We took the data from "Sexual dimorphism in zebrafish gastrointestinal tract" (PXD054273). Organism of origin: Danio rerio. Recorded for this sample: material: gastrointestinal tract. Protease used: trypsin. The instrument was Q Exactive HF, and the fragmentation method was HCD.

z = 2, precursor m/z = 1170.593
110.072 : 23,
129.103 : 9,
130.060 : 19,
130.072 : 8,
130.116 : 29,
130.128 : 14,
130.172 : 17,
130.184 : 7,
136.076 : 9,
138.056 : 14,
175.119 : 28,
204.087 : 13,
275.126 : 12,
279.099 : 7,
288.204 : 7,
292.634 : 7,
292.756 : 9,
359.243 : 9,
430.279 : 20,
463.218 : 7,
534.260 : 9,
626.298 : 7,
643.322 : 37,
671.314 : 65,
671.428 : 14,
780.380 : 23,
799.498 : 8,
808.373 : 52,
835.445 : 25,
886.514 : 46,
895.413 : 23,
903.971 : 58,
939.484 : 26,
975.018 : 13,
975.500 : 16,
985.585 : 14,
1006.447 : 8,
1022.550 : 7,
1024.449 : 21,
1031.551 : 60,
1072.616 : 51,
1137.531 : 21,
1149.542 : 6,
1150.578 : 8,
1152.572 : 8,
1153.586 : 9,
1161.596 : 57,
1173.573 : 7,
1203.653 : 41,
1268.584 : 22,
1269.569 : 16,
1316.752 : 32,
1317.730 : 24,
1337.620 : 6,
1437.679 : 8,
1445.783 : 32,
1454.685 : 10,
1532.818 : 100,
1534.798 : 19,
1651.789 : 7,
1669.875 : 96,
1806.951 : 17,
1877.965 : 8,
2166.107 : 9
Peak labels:
- 110.072: immonium H
- 136.076: immonium Y
- 175.119: y1
- 275.126: int(HH)
- 279.099: b2
- 288.204: y2
- 359.243: y3
- 430.279: y4
- 463.218: b4
- 534.260: b5
- 643.322: a6
- 671.314: b6
- 671.428: y7
- 780.380: a7
- 808.373: b7
- 835.445: y16++
- 886.514: y9
- 895.413: b8
- 903.971: y17++
- 939.484: y18++
- 975.018: y19++
- 985.585: y10
- 1006.447: b9-H2O
- 1022.550: y20-H2O++
- 1024.449: b9
- 1031.551: y20++
- 1072.616: y11
- 1137.531: b10
- 1161.596: parent-H2O++
- 1203.653: y12
- 1268.584: b11
- 1316.752: y13
- 1337.620: b12-H2O
- 1445.783: y14
- 1454.685: b13
- 1532.818: y15
- 1669.875: y16
- 1806.951: y17
- 1877.965: y18
- 2166.107: b21
Peptide candidates:
1. YDLAAHHSELMSVSQGAIAALR (0.99)
Mods: none; Elemental formula: C101H162N30O32S; Monoisotopic mass: 2339.1692 Da; Explained intensity: 79%; Protein match: Carboxypeptidase B (cpb1, F1QJN9); Protein positions: 317-338